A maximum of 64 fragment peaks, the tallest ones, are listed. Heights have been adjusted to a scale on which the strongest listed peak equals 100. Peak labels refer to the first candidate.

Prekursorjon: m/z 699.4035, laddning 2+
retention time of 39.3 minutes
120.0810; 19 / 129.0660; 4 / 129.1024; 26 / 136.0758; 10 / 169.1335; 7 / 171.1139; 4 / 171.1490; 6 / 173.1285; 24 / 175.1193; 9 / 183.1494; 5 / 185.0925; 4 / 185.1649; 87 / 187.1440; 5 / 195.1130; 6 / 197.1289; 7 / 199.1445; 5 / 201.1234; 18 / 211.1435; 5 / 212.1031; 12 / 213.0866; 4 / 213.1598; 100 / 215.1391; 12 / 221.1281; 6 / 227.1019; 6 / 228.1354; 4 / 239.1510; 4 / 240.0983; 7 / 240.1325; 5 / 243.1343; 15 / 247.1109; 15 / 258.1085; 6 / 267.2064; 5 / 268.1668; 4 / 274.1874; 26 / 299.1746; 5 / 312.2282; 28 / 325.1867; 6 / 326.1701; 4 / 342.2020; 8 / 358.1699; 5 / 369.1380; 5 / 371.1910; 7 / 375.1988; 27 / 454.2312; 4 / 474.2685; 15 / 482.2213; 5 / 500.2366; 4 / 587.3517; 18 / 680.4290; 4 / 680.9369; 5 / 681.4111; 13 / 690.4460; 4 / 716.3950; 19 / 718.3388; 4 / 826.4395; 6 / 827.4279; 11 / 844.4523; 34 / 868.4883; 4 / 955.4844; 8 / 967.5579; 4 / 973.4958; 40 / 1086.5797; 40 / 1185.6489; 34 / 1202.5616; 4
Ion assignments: 171.1490 -> int(VV-CO) | 185.1649 -> a2 | 199.1445 -> int(VV) | 213.1598 -> b2 | 215.1391 -> int(LE-CO) | 240.0983 -> int(EQ-H2O) | 243.1343 -> int(LE) | 258.1085 -> int(EQ) | 312.2282 -> b3 | 342.2020 -> int(VLE) | 358.1699 -> y3-NH3 | 371.1910 -> int(LEQ) | 375.1988 -> y3 | 474.2685 -> y4 | 500.2366 -> int(LEQE) | 587.3517 -> y5 | 716.3950 -> y6 | 826.4395 -> y7-H2O | 827.4279 -> y7-NH3 | 844.4523 -> y7 | 955.4844 -> y8-H2O | 973.4958 -> y8 | 1086.5797 -> y9 | 1185.6489 -> y10
Best match: IVVLEQELVRAE
Probability: 0.99
PTMs: none; Theoretical neutral mass: 1396.7926 Da; Precursor mass error: -0.1 ppm; Share of listed intensity explained: 63%

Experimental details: Recorded for this sample: organism: Alternaria alternata; material: resting conidia. Protein digestion was performed with trypsin. Instrument used: Q Exactive.